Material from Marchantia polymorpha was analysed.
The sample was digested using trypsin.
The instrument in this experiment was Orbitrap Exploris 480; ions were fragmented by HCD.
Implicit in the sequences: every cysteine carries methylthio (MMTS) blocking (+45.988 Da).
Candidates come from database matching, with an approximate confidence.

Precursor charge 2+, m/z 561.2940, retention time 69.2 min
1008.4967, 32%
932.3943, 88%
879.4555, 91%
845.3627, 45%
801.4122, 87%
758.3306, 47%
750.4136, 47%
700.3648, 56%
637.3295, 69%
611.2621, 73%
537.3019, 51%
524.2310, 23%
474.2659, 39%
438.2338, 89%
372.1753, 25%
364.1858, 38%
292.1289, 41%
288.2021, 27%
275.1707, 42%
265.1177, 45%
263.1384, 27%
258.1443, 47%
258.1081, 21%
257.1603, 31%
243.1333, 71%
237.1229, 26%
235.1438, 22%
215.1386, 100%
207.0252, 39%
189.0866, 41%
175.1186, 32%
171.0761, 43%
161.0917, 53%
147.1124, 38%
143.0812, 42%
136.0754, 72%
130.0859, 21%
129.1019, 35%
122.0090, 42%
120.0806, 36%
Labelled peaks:
- y1, 175.1186
- y2, 288.2021
- y4, 474.2659
- y5, 637.3295
- y6, 750.4136
- y7, 879.4555
- y8, 1008.4967
- b2, 243.1333
- b3, 372.1753
- a2, 215.1386
- Y immonium, 136.0754
Suggested sequence: LEELYGEIR
Confidence: 99%
Mods: none
Chemical formula: C50H80N12O17
Calculated monoisotopic mass: 1120.5764 Da
Error: -2.7 ppm
Share of listed intensity explained: 32%
Cleavages seen: 7 of 8
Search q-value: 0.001
Measured neutral mass: 1120.573 Da
Probably mixed in: CGLTYVYQK, charge 2, m/z 560.76; its peaks: y1 147.1124, b2 207.0252, y2 275.1707, y3 438.2338, y4 537.3019, y5 700.3648, y6 801.4122